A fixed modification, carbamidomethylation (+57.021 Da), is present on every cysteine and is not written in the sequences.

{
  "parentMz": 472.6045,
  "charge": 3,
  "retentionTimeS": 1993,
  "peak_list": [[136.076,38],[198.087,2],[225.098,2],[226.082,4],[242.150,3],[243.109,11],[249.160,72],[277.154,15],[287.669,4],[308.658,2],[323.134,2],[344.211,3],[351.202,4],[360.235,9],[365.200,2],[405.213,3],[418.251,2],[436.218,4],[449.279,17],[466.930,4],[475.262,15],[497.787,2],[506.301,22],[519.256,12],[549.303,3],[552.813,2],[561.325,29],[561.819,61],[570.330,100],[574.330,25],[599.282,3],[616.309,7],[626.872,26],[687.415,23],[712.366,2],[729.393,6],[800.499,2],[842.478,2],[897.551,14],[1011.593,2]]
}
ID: YIQNPLLVDGRK
ID confidence: very high, 99%
Chemical formula: C64H106N18O18
Calculated monoisotopic mass: 1414.7932 Da
Precursor mass error: -1.1 ppm
Bonds covered: 9 of 11
Observed mass: 1414.792 Da
Assignments:
570.330	y10^2
249.160	a2
561.819	y10-NH3^2
136.076	Imm-Y
561.325	y10-H2O^2
626.872	y11^2
574.330	y5
687.415	y6
506.301	y9^2
449.279	y8^2
277.154	b2
475.262	y4
897.551	y8
519.256	b4
243.109	QN internal
360.235	y3
616.309	b5
729.393	b6
287.669	y5^2
466.930	prec-NH3^3
405.213	b3
344.211	y6^2
599.282	b5-NH3
242.150	IQ internal
497.787	y9-NH3^2
418.251	y11^3
712.366	b6-NH3
1011.593	y9
842.478	b7
800.499	y7

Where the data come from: Recorded for this sample: run type: standard. Precursor fragmentation: HCD. Material: synthetic peptides.